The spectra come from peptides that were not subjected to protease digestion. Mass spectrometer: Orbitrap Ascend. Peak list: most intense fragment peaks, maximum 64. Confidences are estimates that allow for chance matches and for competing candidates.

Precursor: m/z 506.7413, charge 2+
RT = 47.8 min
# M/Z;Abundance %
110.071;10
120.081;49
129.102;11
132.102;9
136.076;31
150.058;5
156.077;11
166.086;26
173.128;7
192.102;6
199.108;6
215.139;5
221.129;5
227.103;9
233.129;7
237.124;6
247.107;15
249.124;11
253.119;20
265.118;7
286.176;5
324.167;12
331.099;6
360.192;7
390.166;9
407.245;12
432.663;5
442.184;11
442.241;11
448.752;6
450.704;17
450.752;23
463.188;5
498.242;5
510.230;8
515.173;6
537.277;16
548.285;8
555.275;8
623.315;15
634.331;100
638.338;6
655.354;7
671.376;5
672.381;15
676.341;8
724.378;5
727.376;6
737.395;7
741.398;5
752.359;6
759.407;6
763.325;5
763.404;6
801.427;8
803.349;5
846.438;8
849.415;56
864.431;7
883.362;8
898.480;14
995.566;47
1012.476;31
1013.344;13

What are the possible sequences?
YPELGEPAH - confident

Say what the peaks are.
156.077 is y1 | 324.167 is y3 | 510.230 is y5 | 623.315 is y6 | 752.359 is y7 | 849.415 is y8 | 390.166 is b3 | 233.129 is a2 | 1012.476 is p | 110.071 is imm. H | 136.076 is imm. Y

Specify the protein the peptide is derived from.
Calponin-1 (CNN1, P51911), residues 278 to 286.

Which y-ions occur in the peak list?
y1, y3, y5, y6, y7 and y8.